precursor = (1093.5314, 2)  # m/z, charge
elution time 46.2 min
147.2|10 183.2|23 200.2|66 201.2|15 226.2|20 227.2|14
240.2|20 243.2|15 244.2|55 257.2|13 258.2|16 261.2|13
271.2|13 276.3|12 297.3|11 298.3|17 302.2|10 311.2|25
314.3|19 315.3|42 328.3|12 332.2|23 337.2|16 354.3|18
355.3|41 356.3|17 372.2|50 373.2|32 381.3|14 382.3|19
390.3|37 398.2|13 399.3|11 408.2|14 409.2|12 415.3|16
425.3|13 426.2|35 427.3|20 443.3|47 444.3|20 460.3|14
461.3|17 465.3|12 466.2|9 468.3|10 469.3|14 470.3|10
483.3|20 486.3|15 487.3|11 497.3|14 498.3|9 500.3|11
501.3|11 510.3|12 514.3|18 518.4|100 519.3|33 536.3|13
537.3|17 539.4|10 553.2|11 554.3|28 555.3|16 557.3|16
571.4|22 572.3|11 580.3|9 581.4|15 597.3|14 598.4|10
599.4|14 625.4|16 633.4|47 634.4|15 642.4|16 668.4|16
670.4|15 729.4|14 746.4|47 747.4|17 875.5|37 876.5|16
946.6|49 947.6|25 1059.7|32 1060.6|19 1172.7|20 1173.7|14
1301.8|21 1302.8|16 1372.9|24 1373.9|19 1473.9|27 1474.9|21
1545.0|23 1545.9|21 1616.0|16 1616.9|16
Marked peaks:
147.2  y1+
183.2  b2-NH3+
200.2  b2+
258.2  y2-H2O+
276.3  y2+
297.3  b3-H2O+
298.3  b3-NH3+
315.3  b3+
390.3  y3+
415.3  a4+
425.3  b4-H2O+
426.2  b4-NH3+
443.3  b4+
461.3  y4+
518.4  y5+
519.3  y5+ isotope
554.3  b5-NH3+
571.4  b5+
625.4  b6-NH3+
633.4  y6+
634.4  y6+ isotope
642.4  b6+
746.4  y7+
747.4  y7+ isotope
875.5  y8+
876.5  y8+ isotope
946.6  y9+
947.6  y9+ isotope
1059.7  y10+
1060.6  y10+ isotope
1172.7  y11+
1173.7  y11+ isotope
1301.8  y12+
1302.8  y12+ isotope
1372.9  y13+
1373.9  y13+ isotope
1473.9  y14+
1474.9  y14+ isotope
1545.0  y15+
1545.9  y15+ isotope
1616.0  y16+
1616.9  y16+ isotope
Match: AQDQQAATAELLAELDGANEK (confidence 0.99)
Chemical formula: C90H148N26O37
Calculated monoisotopic mass: 2185.0499 Da
Mass error: -0.7 ppm
Matched intensity: 54%
Bonds covered: 19 of 20
Taxon: Apis mellifera
Residues the ladder does not order: A1-Q2

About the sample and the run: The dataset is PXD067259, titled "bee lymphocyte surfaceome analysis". Sample: Apis mellifera. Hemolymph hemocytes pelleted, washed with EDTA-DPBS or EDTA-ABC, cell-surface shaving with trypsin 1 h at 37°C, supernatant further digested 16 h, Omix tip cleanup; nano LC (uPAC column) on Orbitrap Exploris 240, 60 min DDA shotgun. Experimental condition: material: hemocytes; extract: cell-surface tryptic shaving peptides. Protein digestion was performed with trypsin. Fragmentation: HCD; instrument: Orbitrap Exploris 240. Fragment m/z values are accurate only to about 0.5.